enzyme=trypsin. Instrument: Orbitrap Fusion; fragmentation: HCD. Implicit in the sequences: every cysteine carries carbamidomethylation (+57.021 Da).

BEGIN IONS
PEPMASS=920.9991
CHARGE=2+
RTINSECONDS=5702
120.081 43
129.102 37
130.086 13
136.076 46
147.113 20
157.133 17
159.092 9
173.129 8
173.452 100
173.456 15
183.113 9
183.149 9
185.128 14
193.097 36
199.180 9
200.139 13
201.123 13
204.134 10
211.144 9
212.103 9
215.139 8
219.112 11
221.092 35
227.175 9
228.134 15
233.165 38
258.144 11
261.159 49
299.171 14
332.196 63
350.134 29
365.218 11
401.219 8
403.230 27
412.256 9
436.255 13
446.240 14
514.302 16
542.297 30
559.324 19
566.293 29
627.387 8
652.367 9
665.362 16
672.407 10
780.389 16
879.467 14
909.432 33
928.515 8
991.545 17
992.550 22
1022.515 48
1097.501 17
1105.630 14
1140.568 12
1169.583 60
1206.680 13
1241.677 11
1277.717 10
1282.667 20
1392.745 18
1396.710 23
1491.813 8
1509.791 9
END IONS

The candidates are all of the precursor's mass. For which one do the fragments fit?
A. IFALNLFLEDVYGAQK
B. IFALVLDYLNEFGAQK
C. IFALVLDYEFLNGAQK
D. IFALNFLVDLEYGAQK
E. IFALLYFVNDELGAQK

Chosen: A (IFALNLFLEDVYGAQK).

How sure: 0.99
Assignments: imm. F (120.081), y1-H2O (129.102), y1-NH3 (130.086), imm. Y (136.076), y1 (147.113), internal-AL-CO (157.133), internal-AL (185.128), internal-YG-CO (193.097), internal-LN-CO (200.139), internal-FA (219.112), internal-YG (221.092), internal-LN (228.134), a2 (233.165), y2-NH3 (258.144), b2 (261.159), internal-ALN (299.171), b3 (332.196), y4 (403.230), internal-ALNL (412.256), internal-FALN (446.240), b5-NH3 (542.297), b5 (559.324), y5 (566.293), y6 (665.362), b6 (672.407), y7 (780.389), y8 (909.432), y9 (1022.515), y10 (1169.583), y11 (1282.667), y12 (1396.710), y13 (1509.791)